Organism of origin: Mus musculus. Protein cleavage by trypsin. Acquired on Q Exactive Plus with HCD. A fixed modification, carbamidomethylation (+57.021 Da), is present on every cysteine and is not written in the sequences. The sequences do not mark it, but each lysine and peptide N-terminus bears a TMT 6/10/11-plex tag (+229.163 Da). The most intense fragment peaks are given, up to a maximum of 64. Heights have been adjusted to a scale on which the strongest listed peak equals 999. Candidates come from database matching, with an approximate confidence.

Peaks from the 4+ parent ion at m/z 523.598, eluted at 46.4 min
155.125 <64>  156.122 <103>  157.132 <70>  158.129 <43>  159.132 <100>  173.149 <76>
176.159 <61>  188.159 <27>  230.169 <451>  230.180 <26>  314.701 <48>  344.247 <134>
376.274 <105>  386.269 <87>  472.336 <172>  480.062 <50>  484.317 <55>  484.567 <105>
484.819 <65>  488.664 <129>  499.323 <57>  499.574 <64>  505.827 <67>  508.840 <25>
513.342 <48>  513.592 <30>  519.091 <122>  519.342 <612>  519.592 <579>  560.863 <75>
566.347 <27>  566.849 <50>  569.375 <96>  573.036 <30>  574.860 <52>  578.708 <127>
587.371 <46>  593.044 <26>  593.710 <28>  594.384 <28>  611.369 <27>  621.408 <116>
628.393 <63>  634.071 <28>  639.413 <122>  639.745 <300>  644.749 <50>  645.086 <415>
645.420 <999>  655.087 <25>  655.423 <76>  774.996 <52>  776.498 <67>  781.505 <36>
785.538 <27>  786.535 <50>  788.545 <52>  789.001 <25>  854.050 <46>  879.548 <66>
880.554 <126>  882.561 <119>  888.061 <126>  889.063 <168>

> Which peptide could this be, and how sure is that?
RLEYKPIKK
Match probability: 0.85

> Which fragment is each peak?
whole tag: 230.169
b3++: 314.701
y1+: 376.274
b1+: 386.269
y4++: 472.336
y6+++: 488.664
precursor-H2O++++: 519.091
precursor-NH3++++: 519.342
precursor-NH3++++ iso1: 519.592
b5-NH3++: 566.347
y8+++: 569.375
b5++: 574.860
b3-NH3+: 611.369
b3+: 628.393

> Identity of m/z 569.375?
It is y8+++ at m/z 569.375: the last 8 residues (LEYKPIKK), charge 3+.

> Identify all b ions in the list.
b1, b3 and b5.